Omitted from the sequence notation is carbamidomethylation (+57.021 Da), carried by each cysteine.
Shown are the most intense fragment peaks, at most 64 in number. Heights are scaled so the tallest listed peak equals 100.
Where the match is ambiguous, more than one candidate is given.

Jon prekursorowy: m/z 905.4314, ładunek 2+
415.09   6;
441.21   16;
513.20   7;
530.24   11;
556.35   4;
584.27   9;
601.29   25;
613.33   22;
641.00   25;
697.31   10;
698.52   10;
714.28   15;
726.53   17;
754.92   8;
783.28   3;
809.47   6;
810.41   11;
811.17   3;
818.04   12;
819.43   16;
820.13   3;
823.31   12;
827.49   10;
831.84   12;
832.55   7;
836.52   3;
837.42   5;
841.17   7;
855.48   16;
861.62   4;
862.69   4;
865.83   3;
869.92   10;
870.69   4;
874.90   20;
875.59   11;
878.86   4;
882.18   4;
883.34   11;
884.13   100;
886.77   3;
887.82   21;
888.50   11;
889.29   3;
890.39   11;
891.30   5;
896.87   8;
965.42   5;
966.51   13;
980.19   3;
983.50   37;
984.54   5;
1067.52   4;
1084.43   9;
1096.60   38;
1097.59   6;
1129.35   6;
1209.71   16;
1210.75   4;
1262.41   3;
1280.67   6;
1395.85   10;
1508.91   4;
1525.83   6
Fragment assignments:
  441.21 y3
  556.35 y4
  613.33 y5
  726.53 y6
  855.48 y7
  983.50 y8
  1096.60 y9
  1209.71 y10
  1280.67 y11
  641.00 y11 2+
  1395.85 y12
  698.52 y12 2+
  819.43 y14 2+
  415.09 b3
  530.24 b4
  601.29 b5
  714.28 b6
  827.49 b7
  1084.43 b9
  1525.83 b13
  837.42 y7-H2O
  965.42 y8-H2O
  966.51 y8-NH3
  513.20 b4-NH3
  584.27 b5-NH3
  697.31 b6-NH3
  809.47 b7-H2O
  1067.52 b9-NH3
  810.41 y14-H2O 2+ or b7-NH3
  984.54 y8 isotope
  1097.59 y9 isotope
  1210.75 y10 isotope
Best match: (+43.01)-EEIDALIQELGDRHE 85%
Modifications: carbamylation on the N-terminus
Formula: C75H120N22O30
Theoretical neutral mass: 1808.8541 Da
Cleavages seen: 12 of 14
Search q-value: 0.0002
Protein match: Probable glycine dehydrogenase (decarboxylating) subunit 1 (gcvPA, P54376)
Protein positions: 434-448
Organism: Bacillus subtilis

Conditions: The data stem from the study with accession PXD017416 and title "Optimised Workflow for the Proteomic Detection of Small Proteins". Sample origin: Bacillus subtilis subsp. subtilis str. 168. The sample: strain: 168 trp+; material: cells; extract: Lys-C digest; method: LTQ Orbitrap Elite, CID. Fragmented by CID. Fragment tolerance: 0.5 m/z.